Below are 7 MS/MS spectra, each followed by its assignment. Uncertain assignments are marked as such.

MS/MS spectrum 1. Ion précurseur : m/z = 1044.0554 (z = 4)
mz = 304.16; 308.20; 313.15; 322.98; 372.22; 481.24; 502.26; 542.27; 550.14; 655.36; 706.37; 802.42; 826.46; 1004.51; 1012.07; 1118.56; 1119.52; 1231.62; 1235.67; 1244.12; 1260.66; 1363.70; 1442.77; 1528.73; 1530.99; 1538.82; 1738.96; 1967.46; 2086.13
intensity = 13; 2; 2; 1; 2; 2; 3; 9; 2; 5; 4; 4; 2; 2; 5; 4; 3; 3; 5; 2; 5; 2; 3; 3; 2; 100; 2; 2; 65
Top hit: AYGHLLFGTEKYPVIVDSAGTTLSLPPIINGEATKVDER selected as M+1
Probability correct: 0.90
Could also be: none
Mods: none
Bonds covered: 10 of 38
Peaks accounted for: y2 304.16; y9 1004.51; y10 1118.56; y11 1231.62; y14 1538.82; y15^2+ 826.46; y16 1738.96; b5 542.27; b6 655.36; b7 802.42; int. LPP 308.20

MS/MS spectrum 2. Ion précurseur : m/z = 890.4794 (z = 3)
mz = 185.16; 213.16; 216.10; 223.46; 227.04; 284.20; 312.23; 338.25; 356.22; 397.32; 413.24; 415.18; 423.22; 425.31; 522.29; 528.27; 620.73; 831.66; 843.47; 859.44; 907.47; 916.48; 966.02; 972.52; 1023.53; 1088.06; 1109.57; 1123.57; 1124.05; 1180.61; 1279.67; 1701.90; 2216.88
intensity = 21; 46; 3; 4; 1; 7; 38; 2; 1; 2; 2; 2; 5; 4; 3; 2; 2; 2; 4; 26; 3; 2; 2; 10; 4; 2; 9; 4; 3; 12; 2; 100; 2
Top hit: LVVIAEDVEPPEVVAHLPILCEER
Probability correct: 0.90
Could also be: none
Mods: none
Precursor error: +0.7 ppm
Bonds covered: 9 of 23
Peaks accounted for: y7 859.44; y8 972.52; y9 1109.57; y10 1180.61; y11 1279.67; y15 1701.90; b2 213.16; b3 312.23; b4 425.31; y16-17^2+ 907.47; a2 185.16; a4 397.32; int. VIA 284.20; int. VIAE 413.24; int. AEDV 415.18; int. VEPP 423.22; int. PPEVV 522.29

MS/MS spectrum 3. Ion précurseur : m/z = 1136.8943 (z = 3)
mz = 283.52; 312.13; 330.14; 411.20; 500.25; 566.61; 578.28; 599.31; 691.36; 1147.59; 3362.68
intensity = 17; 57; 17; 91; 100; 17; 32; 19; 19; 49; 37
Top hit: (+43.01)-NATVAVQGFGNAGQFASQLVEEQGATVIAASDSK
Probability correct: 0.40
Could also be: anything else - 0.60
Peaks accounted for: y6 578.28; y7 691.36; y12 1147.59; b3 330.14; b5 500.25; b6 599.31; b3-18 312.13; b4-18 411.20

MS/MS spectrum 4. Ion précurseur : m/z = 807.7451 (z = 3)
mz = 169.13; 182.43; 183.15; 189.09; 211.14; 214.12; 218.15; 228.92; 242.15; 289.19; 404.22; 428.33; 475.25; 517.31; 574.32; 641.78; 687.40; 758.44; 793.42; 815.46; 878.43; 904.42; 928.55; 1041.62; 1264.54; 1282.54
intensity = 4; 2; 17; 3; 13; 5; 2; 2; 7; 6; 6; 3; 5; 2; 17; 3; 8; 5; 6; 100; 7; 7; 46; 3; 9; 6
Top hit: TSM(+15.99)DSKLVSDDSPLLGAIVADAAK selected as M+1
Probability correct: 0.99
Could also be: none
Mods: oxidation on M3
Bonds covered: 13 of 23
Peaks accounted for: y2 218.15; y3 289.19; y4 404.22; y5 475.25; y6 574.32; y7 687.40; y8 758.44; y9 815.46; y10 928.55; y11 1041.62; b2 189.09; b8 878.43; b12 1282.54; b12^2+ 641.78; b12-18 1264.54; int. PL-28 183.15; int. PL 211.14; int. LGA 242.15

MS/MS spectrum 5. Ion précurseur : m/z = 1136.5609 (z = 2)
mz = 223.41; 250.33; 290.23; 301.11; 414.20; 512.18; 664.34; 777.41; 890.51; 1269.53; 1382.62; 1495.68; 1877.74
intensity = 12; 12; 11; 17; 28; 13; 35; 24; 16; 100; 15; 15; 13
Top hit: (+43.01)-AADIIHILIPDMEQEETYK
Probability correct: 0.40
Could also be: anything else - 0.60
Peaks accounted for: y10 1269.53; y11 1382.62; y12 1495.68; b3 301.11; b4 414.20; b6 664.34; b7 777.41; b8 890.51

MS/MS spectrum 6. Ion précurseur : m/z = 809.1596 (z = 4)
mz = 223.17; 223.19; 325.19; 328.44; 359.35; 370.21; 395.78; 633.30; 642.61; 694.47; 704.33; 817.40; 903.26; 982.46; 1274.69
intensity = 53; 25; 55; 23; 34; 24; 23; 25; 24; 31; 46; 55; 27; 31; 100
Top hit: FADALDAIPLNLAENAGM(+15.99)DPIDTMTELRAK selected as M+1
Probability correct: 0.50
Could also be: anything else - 0.50
Peaks accounted for: y11 1274.69; b6 633.30; b7 704.33; b8 817.40; int. PLN 325.19

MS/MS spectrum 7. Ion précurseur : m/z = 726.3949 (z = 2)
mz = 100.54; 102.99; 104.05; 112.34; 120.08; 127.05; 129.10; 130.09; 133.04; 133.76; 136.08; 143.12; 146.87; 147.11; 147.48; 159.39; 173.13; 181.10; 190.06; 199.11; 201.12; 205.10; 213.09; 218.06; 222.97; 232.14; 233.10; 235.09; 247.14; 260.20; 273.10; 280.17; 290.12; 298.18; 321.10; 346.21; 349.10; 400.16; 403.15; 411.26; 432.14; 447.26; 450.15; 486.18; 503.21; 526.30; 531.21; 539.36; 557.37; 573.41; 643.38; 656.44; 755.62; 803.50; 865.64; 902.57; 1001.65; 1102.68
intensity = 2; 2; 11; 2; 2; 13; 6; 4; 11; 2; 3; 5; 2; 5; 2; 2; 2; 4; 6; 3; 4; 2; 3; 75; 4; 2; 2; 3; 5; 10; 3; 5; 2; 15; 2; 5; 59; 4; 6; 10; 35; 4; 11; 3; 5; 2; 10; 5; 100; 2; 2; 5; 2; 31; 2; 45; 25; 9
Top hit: C(+57.02)GMTVVFVPTVIK selected as M+1
Probability correct: 0.99
Could also be: none
Mods: carbamidomethylation on C1
Bonds covered: 9 of 12
Peaks accounted for: y1 147.11; y2 260.20; y5 557.37; y6 656.44; y7 803.50; y8 902.57; y9 1001.65; b2 218.06; b3 349.10; b4 450.15; y1-18 129.10; y1-17 130.09; y5-18 539.36; b4-18 432.14; b5-18 531.21; a1 133.04; a2 190.06; a3 321.10; int. TV-28 173.13; int. PT-18 181.10; int. PT 199.11; int. TV 201.12; int. MT-28 205.10; int. MT 233.10; int. VF 247.14; int. VPT-18 280.17; int. GMT 290.12; int. VPT 298.18; int. VVF 346.21; int. PTVI 411.26; int. TVVF 447.26; imm(M) 104.05; imm(F) 120.08

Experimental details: Taxon: Nitrososphaera viennensis EN76. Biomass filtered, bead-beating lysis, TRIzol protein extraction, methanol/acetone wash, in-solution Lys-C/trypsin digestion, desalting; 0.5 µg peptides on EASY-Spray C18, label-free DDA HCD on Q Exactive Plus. Digestion enzyme: trypsin. Instrument: Q Exactive Plus. Multiply charged fragments may be listed at their singly charged m/z, since the data were charge-deconvoluted.